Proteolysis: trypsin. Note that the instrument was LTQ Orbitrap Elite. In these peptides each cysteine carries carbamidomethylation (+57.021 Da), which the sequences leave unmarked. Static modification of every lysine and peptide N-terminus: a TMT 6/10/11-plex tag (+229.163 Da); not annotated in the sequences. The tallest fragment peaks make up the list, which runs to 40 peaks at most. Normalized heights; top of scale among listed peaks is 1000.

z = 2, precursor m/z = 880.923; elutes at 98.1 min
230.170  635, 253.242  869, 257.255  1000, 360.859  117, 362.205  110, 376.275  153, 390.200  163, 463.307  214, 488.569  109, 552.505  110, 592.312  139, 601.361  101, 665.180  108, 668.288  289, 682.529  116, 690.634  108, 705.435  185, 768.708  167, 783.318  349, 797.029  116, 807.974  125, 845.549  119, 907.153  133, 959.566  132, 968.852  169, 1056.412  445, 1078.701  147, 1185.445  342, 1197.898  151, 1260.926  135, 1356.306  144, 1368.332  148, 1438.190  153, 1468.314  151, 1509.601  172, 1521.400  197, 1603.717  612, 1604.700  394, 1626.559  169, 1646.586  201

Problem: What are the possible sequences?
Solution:
#1 CYDDASDELSK	high

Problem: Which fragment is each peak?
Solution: whole tag 230.170; a_1 362.205; y_1 376.275; b_1 390.200; y_2 463.307; b_3 668.288; y_4 705.435; b_4 783.318; b_7 1056.412; b_8 1185.445

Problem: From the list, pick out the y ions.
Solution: y1, y2 and y4.

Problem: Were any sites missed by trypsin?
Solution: Missed sites: 0.

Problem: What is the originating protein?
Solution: Uncharacterized protein (MGAL_10B080421, A0A8B6HF91), residues 127 to 137.